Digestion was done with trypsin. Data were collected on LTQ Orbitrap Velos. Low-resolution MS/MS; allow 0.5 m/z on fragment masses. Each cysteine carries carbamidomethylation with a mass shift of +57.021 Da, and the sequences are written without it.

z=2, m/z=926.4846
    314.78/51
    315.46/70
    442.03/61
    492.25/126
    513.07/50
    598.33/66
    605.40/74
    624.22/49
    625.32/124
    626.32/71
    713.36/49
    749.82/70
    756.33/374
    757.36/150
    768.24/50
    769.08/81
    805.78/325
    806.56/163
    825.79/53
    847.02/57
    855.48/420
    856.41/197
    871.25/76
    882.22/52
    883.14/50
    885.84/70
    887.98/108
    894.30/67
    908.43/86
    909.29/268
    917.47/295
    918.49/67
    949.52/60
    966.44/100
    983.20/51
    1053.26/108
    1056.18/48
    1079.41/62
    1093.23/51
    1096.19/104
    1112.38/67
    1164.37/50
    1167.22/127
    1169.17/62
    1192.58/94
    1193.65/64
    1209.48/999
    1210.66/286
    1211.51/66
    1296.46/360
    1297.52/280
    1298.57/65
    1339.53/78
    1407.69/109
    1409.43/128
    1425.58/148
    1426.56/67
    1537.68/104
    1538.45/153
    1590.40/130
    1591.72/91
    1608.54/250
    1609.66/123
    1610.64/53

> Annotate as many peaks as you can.
| m/z | ion |
|---|---|
| 1209.48 | y13+ |
| 855.48 | y18++ |
| 756.33 | y8+ |
| 1296.46 | y14+ |
| 805.78 | y17++ |
| 917.47 | prec-H2O++ |
| 1210.66 | y13+ M+1 |
| 1297.52 | y14+ M+1 |
| 1608.54 | b18+ |
| 757.36 | y8+ M+1 |
| 1425.58 | y15+ |
| 1590.40 | b18-H2O+ |
| 1409.43 | b16+ |
| 1167.22 | b13+ |
| 1609.66 | b18+ M+1 |
| 1096.19 | b12+ |
| 1537.68 | b17+ |
| 1591.72 | b18-NH3+ |
| 769.08 | a9+ or b17++ |
| 605.40 | y13++ |
| 1426.56 | y15+ M+1 |
| 1112.38 | y12+ |
| 1079.41 | b12-NH3+ |
| 768.24 | y16-H2O++ |
| 713.36 | y15++ |

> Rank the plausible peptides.
AAVGQESPGGLEAGNAKAPK
Probability: 99%

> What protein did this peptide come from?
Sister chromatid cohesion protein PDS5 homolog A (PDS5A, Q29RF7), residues 1299 to 1318.

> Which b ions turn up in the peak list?
b12, b13, b16, b17 and b18.